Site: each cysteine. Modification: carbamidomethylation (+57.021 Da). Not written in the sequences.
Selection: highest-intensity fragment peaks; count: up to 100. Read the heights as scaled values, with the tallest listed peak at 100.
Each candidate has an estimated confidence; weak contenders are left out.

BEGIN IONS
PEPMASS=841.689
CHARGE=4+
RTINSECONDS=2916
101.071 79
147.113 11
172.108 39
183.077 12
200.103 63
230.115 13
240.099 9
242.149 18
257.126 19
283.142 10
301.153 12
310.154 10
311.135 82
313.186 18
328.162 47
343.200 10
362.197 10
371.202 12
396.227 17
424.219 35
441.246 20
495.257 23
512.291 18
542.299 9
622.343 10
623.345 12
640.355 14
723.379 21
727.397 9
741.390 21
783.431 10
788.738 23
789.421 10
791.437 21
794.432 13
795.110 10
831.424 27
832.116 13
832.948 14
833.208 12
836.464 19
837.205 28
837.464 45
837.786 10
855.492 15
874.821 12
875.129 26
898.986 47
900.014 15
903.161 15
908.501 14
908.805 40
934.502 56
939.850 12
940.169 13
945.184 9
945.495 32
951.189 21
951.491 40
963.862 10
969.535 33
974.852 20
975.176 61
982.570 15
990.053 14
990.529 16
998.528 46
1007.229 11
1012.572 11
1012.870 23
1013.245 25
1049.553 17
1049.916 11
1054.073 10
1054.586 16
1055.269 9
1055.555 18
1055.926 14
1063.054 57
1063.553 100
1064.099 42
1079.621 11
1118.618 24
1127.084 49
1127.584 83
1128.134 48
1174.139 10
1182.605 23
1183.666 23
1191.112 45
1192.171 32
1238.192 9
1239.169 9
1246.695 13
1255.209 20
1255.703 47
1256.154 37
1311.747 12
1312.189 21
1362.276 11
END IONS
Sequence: QAQLAQTLQQQEQASQGLRHQVEQLSSSLK with an M+1 precursor, probability 75%; else QAQLAQTLQ[+0.9840]QQEQASQGLRHQVEQLSSSLK, probability 10%; else something unlisted, probability 15%
A deamidated peptide is hard to tell from a heavier isotope of the unmodified one.
Source protein: Nuclear mitotic apparatus protein 1 (NUMA1, Q14980)
Observed mass: 3362.727 Da (M+1 peak)
Ion assignments, assuming the first: y1 147.113, y14^2+ 791.437, y16^2+ 898.986, y17^2+ 934.502, y17^3+ 623.345, y18^2+ 998.528, y19^2+ 1063.054, y20^2+ 1127.084, y21^2+ 1191.112, b2 200.103, b3 328.162, b4 441.246, b7 741.390, y21-17^2+ 1182.605, b2-17 183.077, b3-18 310.154, b3-17 311.135, b4-17 424.219, b5-17 495.257, b7-18 723.379, b8-18 836.464, a1 101.071, a2 172.108, internal AQT-18 283.142, internal AQT 301.153, internal AQL 313.186, internal QTL 343.200, b8-18 isotope 837.464, y19^2+ isotope 1063.553, y20^2+ isotope 1127.584

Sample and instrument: Organism: Homo sapiens. Proteolysis was carried out with trypsin. The technique used to fragment the peptides was HCD.